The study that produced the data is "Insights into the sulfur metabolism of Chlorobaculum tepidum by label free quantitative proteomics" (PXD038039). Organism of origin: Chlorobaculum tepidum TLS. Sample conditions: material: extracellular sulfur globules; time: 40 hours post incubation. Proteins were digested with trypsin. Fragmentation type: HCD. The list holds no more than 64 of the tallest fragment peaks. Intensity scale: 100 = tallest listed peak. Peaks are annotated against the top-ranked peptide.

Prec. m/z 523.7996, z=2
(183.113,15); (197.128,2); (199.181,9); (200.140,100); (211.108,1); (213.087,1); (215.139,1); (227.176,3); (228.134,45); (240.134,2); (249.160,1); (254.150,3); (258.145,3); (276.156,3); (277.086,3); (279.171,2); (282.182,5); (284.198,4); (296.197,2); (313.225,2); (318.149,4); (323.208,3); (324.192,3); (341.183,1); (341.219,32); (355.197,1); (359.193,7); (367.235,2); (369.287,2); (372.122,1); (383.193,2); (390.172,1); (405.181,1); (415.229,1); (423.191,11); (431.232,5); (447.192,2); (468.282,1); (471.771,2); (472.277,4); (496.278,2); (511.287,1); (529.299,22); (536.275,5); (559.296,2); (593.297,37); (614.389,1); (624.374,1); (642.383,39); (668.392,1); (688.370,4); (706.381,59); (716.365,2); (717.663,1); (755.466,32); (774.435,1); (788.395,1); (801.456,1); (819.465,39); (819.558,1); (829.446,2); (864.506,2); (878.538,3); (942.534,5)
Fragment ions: 200.140 -> a2; 706.381 -> y6; 228.134 -> b2; 642.383 -> y6-64; 819.465 -> y7; 593.297 -> y5; 755.466 -> y7-64; 341.219 -> b3; 529.299 -> y5-64; 423.191 -> y3; 199.181 -> int LI-28; 359.193 -> y3-64; 536.275 -> y4; 431.232 -> int IGLM[Oxidation]; 284.198 -> int IIG; 688.370 -> y6-18; 472.277 -> y4-64; 318.149 -> int GLM[Oxidation]; 324.192 -> b3-17; 258.145 -> y2-18; 323.208 -> b3-18; 227.176 -> int LI; 277.086 -> int M[Oxidation]E; 276.156 -> y2; 447.192 -> int GLM[Oxidation]E; 313.225 -> a3; 801.456 -> y7-18; 405.181 -> y3-18; 211.108 -> b2-17; 390.172 -> int LM[Oxidation]E
Candidate sequences:
1. NLIIGLM[Oxidation]EK 99%
Mods: oxidation on M7 | Molecular formula: C46H83N11O14S | Precursor error: +0.5 ppm | Cleavages seen: 6 of 8 | Source protein: Penicillin-binding protein 1 (ponA, Q8KFZ4) | Position in protein: 223-231 | Organism: Chlorobaculum tepidum | Stretches of unproven order: N1-L2, E8-K9